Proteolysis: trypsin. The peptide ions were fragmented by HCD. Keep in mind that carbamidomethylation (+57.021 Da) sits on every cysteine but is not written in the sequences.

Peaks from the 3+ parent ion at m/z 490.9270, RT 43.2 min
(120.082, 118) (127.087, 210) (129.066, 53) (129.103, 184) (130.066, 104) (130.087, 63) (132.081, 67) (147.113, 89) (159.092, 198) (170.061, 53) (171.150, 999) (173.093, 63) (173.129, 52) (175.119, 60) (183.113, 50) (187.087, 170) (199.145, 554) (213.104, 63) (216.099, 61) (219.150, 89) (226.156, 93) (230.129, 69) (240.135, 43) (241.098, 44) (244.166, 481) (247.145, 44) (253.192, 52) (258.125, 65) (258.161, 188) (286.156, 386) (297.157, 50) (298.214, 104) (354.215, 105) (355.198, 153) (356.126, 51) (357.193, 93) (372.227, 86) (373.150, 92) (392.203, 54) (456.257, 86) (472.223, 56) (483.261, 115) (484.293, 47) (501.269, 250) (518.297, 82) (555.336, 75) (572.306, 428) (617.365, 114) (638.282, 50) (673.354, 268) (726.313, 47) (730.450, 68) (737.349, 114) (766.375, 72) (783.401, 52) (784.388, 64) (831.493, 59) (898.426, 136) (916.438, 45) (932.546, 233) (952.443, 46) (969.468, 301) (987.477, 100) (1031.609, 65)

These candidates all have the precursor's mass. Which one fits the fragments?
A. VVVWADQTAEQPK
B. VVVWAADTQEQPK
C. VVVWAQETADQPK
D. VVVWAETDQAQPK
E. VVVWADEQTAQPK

A.

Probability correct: 99%
Ion assignments:
171.150  a2
199.145  b2
244.166  y2
572.306  y5
286.156  internal VW
969.468  y9-H2O
673.354  y6
501.269  y4
159.092  immonium W
258.161  internal VW-CO
129.103  y1-H2O
355.198  y3-NH3
898.426  y8-H2O
483.261  y4-H2O
354.215  y3-H2O
298.214  b3
987.477  y9
357.193  internal VWA
226.156  y2-H2O
373.150  internal WAD
147.113  y1
372.227  y3
555.336  b5
230.129  internal WA-CO
258.125  internal WA
784.388  y7-NH3
173.093  internal TA
130.087  y1-NH3
472.223  internal VWAD
392.203  y7-H2O²⁺
783.401  y7-H2O
484.293  b4
916.438  y8